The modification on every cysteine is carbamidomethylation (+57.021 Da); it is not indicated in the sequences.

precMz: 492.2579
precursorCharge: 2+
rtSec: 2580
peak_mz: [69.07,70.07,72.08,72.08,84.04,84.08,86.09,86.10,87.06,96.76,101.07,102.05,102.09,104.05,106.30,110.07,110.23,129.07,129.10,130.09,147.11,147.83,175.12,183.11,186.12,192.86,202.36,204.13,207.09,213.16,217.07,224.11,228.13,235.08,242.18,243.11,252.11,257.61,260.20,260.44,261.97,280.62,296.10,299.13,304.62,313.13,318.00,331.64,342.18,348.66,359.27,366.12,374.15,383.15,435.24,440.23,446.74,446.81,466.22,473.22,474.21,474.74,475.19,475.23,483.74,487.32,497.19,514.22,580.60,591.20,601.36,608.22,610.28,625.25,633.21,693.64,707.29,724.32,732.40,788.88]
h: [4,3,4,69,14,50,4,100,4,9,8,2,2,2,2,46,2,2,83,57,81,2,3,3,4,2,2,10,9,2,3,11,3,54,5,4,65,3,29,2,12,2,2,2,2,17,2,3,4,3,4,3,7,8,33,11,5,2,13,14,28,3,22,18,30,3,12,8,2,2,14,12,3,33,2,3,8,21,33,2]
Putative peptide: NHMNQVIK, near certain, 99%
PTMs: none | Formula: C41H70N14O12S | Calculated mass: 982.5018 Da | Precursor mass error: -0.6 ppm | Matched intensity: 79% | Backbone bonds with an ion: 7 of 7 | Protein match: eIF3a PCI domain-containing protein (TRIADDRAFT_50583, B3S2S1) | Location: 206-213
Labelled peaks:
- 72.08: Imm-V
- 84.04: Imm-Q-NH3
- 84.08: Imm-K-NH3
- 86.10: Imm-L/I
- 87.06: a1
- 101.07: Imm-Q
- 104.05: Imm-M
- 110.07: Imm-H
- 129.10: y1-H2O
- 130.09: y1-NH3
- 147.11: y1
- 213.16: int VI
- 224.11: a2
- 228.13: int QV
- 235.08: b2-NH3
- 242.18: y2-H2O
- 243.11: int NQ
- 252.11: b2
- 260.20: y2
- 304.62: b5-NH3²⁺
- 313.13: b5²⁺
- 342.18: int NQV
- 359.27: y3
- 366.12: b3-NH3
- 374.15: int MNQ
- 383.15: b3
- 435.24: y7²⁺
- 483.74: parent-NH3²⁺
- 487.32: y4
- 497.19: b4
- 601.36: y5
- 608.22: b5-NH3
- 625.25: b5
- 707.29: b6-NH3
- 724.32: b6
- 732.40: y6

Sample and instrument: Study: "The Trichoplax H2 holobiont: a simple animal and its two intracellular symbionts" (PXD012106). The sample material stems from Trichoplax sp. H2. Recorded for this sample: material: whole animals. Peptides were produced with trypsin as the protease. Acquisition: HCD on Q Exactive.